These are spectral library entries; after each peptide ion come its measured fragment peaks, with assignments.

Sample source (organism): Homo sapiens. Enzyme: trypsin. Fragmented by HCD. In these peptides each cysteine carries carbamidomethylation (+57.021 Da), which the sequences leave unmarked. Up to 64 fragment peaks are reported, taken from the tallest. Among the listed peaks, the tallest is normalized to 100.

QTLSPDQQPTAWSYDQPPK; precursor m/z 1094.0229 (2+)
175.119 8
185.092 11 int. SP
194.091 6
201.123 6 int. LS
202.117 5 a2
212.103 15 b2-H2O
213.087 13 b2-NH3
230.113 25 b2
244.092 6 int. DQ
244.165 22 y2
257.125 7 int. QQ
293.131 5
300.118 6 int. SPD
307.176 5
308.160 7
313.151 5
321.126 5
323.207 6 y3-H2O
325.187 14 b3-H2O
341.145 29 int. PDQ
341.218 100 y3
343.197 11 b3
358.172 15
394.208 10
395.192 8
412.219 14 b4-H2O
413.202 9 b4-NH3
428.177 10 int. SPDQ
430.229 13 b4
445.203 6
450.169 13
451.194 5
451.266 9 y4-H2O
452.176 6
452.249 28 y4-NH3
456.222 8 int. PTAW
469.204 35 int. PDQQ
469.276 18 y4
549.238 9
556.236 11
584.306 6 y5
624.301 4 b6-H2O
645.367 6
661.298 12
747.371 7 y6
821.344 9
834.398 22 y7
838.374 6
880.416 8 b8-H2O
881.403 5 b8-NH3
905.450 5
924.421 5
931.400 5
949.401 11
1020.479 13 y8
1076.515 5
1091.514 10 y9
1192.565 7 y10
1271.619 6
1289.620 72 y11
1400.652 8 y12-NH3
1528.701 5 y13-NH3
1757.806 12 y15
1844.816 4
Confidence: very strong

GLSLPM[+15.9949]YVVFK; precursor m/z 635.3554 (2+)
129.103 4 y1-H2O
143.119 33 a2
143.130 2
147.114 7 y1
155.119 2
171.114 27 b2
173.130 19 int. LS-CO
181.099 2
185.130 2
201.125 9 int. LS
211.183 1
213.125 2
215.141 4
229.005 2
239.176 2
240.136 45 b3-H2O
245.098 8 int. PM[+15.9949]
255.022 1
258.147 45 b3
274.015 2
284.012 5
294.184 11 y2
294.953 2
307.216 2
308.199 5
315.043 6
325.226 13
335.210 2
343.236 6
344.163 2
353.222 13 b4-H2O
392.996 4
393.254 7 y3
408.161 10 int. PM[+15.9949]Y
409.247 2
418.241 8 y7-CH4SO^2
443.233 6
450.242 73 y7^2
471.992 2
479.237 7
492.322 6 y4
496.995 8
506.786 7 y8^2
507.232 17 int. PM[+15.9949]YV
520.991 1
542.300 7
578.307 2
592.800 1
606.301 15 int. PM[+15.9949]YVV
655.398 7
656.387 1
689.368 7
726.263 1
738.415 4
753.368 6 int. PM[+15.9949]YVVF
802.427 7 y6
816.412 5
835.478 57 y7-CH4SO
881.459 2
899.476 100 y7
931.431 2
1012.561 6 y8
1035.601 10 y9-CH4SO
1099.594 13 y9
Confidence: very strong

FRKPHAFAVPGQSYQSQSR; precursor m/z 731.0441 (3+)
110.071 3 immonium H
120.081 8 immonium F
129.103 3
140.545 3
155.082 3 int. PG
175.119 3 y1
202.924 3
283.141 5 int. PGQ
339.522 3
369.214 4 b6^2
418.744 3
428.748 4
440.270 3
442.749 8 b7^2
454.266 4
464.268 14
477.245 4 y4
478.267 35 b8^2
492.284 5
499.920 3
513.804 37
527.724 4
527.801 100 b9^2
560.753 5 y10-NH3^2
569.268 68 y10^2
576.327 3 b10^2
598.264 3
598.761 10
603.280 3
618.799 4 y11^2
680.358 3
694.537 3
695.320 3
696.544 4
699.555 18
699.745 45
699.945 41
700.140 20
700.341 11
700.544 3
705.147 9
705.350 8
705.554 5
708.560 45
708.759 69
708.958 79
709.153 34
709.353 17
712.900 3
725.344 4
741.365 3
768.361 4 y6
782.388 3
855.389 15 y7
927.518 3
955.520 4 b8
983.443 4 y8
1026.587 13
1040.462 13 y9
1054.598 26 b9
1137.300 3
1137.531 90 y10
1307.610 4 y12
1941.189 3
Confidence: very strong

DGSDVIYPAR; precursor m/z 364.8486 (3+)
110.072 6
112.087 2 immonium R-NH3
115.087 2
116.071 4
119.049 10
120.081 8
129.102 11
130.086 2
136.076 100 immonium Y
141.102 5 int. PA-CO
145.061 4 a2
147.113 2
158.093 7 y1-NH3
169.097 9 int. PA
169.134 3
172.108 11 y3^2
173.056 9 b2
173.128 2
175.119 56 y1
183.113 3
185.165 4
186.124 5
187.108 8 int. DV-CO
199.108 2
215.103 5 int. DV
224.067 3
227.102 4
229.129 3 y2-NH3
233.129 2 int. YP-CO
242.077 11 b3-H2O
246.156 14 y2
256.138 3
260.088 10 b3
261.123 3 int. YP
267.110 3
272.172 3
277.656 4
283.178 2
288.203 6
296.125 2
314.134 5
325.199 7 y3-H2O
326.181 11 y3-NH3
331.162 3
339.094 6
343.209 84 y3
357.104 20 b4-H2O
375.115 25 b4
410.167 3
411.151 5
417.247 3
428.178 9
429.163 10
438.164 2
443.177 4
446.188 10 a5
456.173 7 b5-H2O
474.183 10 b5
489.247 5
506.273 42 y4
529.309 3
554.306 7
619.354 3 y5
667.388 3
Confidence: very strong

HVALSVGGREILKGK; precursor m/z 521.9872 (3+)
110.073 66 immonium H
129.104 41 y1-H2O
130.088 6 y1-NH3
138.068 7
141.104 4
147.114 9 y1
157.135 8 int. AL-CO
164.120 14
185.130 5 int. AL
186.125 13 y2-H2O
187.109 4 y2-NH3
192.116 5
204.136 40 y2
209.142 100 a2
217.136 11
237.137 74 b2
245.131 11
259.095 7
290.164 15 b3-H2O
299.064 5
301.062 8
308.174 8 b3
314.222 6 y3-H2O
332.233 11 y3
374.174 8
421.262 4 b4
445.315 5 y4
479.293 5
503.286 4
503.776 4 b10^2
508.295 4 b5
515.984 25 precursor-H2O^3
528.833 4 y10^2
560.322 9 b11^2
572.351 12 y11^2
591.360 6
600.364 4
616.865 5 b12^2
619.888 4 y12-H2O^2
628.894 14 y12^2
655.408 15 y13-H2O^2
664.413 96 y13^2
680.914 5 b13^2
704.941 5 y14-H2O^2
709.424 5 b14^2
713.946 33 y14^2
718.432 5
718.931 5
754.465 7
770.422 4
812.468 4
829.491 4
853.539 4
883.507 8
940.568 12 y9-NH3
957.594 11 y9
968.593 4
996.593 14
1053.654 4
1095.654 6
1124.688 26
1143.694 10 y11
1199.722 6
1223.761 7
Confidence: very strong